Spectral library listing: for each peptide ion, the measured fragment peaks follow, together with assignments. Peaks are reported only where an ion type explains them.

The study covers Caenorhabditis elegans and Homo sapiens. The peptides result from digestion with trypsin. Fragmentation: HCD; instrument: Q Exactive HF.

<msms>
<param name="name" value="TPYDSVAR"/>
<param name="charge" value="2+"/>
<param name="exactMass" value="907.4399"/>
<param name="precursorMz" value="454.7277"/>
<peak_mz>70.066 72.082 74.061 136.076 171.113 175.119 199.107 229.128 376.153 404.203 414.242 432.257 547.284 710.348 807.398</peak_mz>
<height>100.0 27.4 29.6 42.0 26.4 22.3 14.4 4.0 5.7 31.0 4.0 35.2 51.7 44.1 8.3</height>
<assignment>"Imm-P" "Imm-V" "a1+" "Imm-Y" "a2+" "y1+" "b2+" "y2-NH3+" "int. PYD" "y7++" "y4-H2O+" "y4+" "y5+" "y6+" "y7+"</assignment>
</msms>
Match confidence: fairly confident, 95%

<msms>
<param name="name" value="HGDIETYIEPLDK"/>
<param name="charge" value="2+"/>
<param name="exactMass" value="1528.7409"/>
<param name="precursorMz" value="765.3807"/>
<peak_mz>110.072 129.103 130.087 136.076 147.113 195.089 244.131 262.141 292.104 310.114 326.171 375.225 395.206 423.198 472.278 552.237 583.312 601.317 635.285 653.292 798.338 816.355 929.424 1058.476 1392.698</peak_mz>
<height>100.0 69.8 49.3 36.9 92.1 30.0 17.8 62.7 10.1 22.6 24.9 28.0 9.3 12.6 69.5 13.1 9.8 10.9 9.3 10.7 12.1 29.0 16.7 26.5 8.0</height>
<assignment>"Imm-H" "y1-H2O+" "y1-NH3+" "Imm-Y" "y1+" "b2+" "y2-H2O+" "y2+" "b3-H2O+" "b3+" "int. PLD" "y3+" "a4+" "b4+" "y4+" "b5+" "y5-H2O+" "y5+" "b6-H2O+" "b6+" "b7-H2O+" "b7+" "b8+" "b9+" "y12+"</assignment>
</msms>
Match confidence: confident, 99%

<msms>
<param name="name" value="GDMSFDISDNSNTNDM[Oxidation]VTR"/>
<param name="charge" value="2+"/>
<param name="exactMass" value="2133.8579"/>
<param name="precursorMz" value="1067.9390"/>
<peak_mz>175.119 259.140 276.102 276.166 286.086 304.096 316.097 332.124 334.107 350.135 373.119 375.235 391.126 458.272 481.175 520.184 522.270 538.194 573.303 635.217 637.300 653.225 687.342 751.341 766.315 788.386 852.383 902.433 966.433 989.472 1053.472 1103.512 1167.505 1218.536 1282.528 1305.569 1351.553 1352.547 1369.566 1418.653 1465.630 1482.655 1533.684 1580.636 1597.673 1680.740 1744.773</peak_mz>
<height>30.2 5.9 5.7 23.9 7.0 16.1 5.8 4.2 4.6 37.7 25.8 9.9 26.9 23.7 25.0 6.4 21.7 5.2 5.1 10.5 7.1 20.2 7.5 11.2 5.4 8.3 9.7 6.9 13.7 17.4 21.7 28.7 19.8 26.8 22.7 100.0 8.9 12.4 70.2 20.7 5.5 19.3 25.5 7.4 18.5 8.8 4.5</height>
<assignment>"y1+" "y2-NH3+" "a3+" "y2+" "b3-H2O+" "b3+" "int. DMS-H2O" "int. SFD-H2O" "int. DMS" "int. SFD" "b4-H2O+" "y3+" "b4+" "y4-CH4SO+" "int. DMSF" "b5-H2O+" "y4+" "b5+" "y5-CH4SO+" "b6-H2O+" "y5+" "b6+" "y6-CH4SO+" "y6+" "b7+" "y7-CH4SO+" "y7+" "y8-CH4SO+" "y8+" "y9-CH4SO+" "y9+" "y10-CH4SO+" "y10+" "y11-CH4SO+" "y11+" "y12-CH4SO+" "y12-H2O+" "y12-NH3+" "y12+" "y13-CH4SO+" "y13-NH3+" "y13+" "y14-CH4SO+" "y14-NH3+" "y14+" "y15-CH4SO+" "y15+"</assignment>
</msms>
Match confidence: confident, 99%

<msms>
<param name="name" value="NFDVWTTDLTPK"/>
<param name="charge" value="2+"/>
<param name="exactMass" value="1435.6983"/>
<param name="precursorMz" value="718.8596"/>
<peak_mz>120.081 129.102 130.086 147.113 159.092 171.113 187.145 197.129 199.109 201.124 215.140 226.155 229.120 234.124 244.166 245.093 262.119 330.169 345.214 359.138 377.146 431.212 440.293 458.301 476.215 573.331 674.375 775.423 943.495 961.500 1060.573 1175.588</peak_mz>
<height>75.1 27.1 12.6 29.0 50.4 5.7 10.6 5.9 6.3 8.8 11.0 16.2 11.5 100.0 64.0 26.9 94.1 8.9 23.5 7.8 64.8 7.6 6.6 11.3 5.9 4.9 9.3 23.3 5.7 38.3 9.1 14.6</height>
<assignment>"Imm-F" "y1-H2O+" "y1-NH3+" "y1+" "Imm-W" "int. TP-CO" "int. LT-CO" "int. LT-H2O" "int. TP" "int. DL-CO" "int. LT" "y2-H2O+" "int. DL" "a2+" "y2+" "b2-NH3+" "b2+" "int. TDL" "y3+" "b3-H2O+" "b3+" "int. TTDL" "y4-H2O+" "y4+" "b4+" "y5+" "y6+" "y7+" "y8-H2O+" "y8+" "y9+" "y10+"</assignment>
</msms>
Match confidence: confident, 99%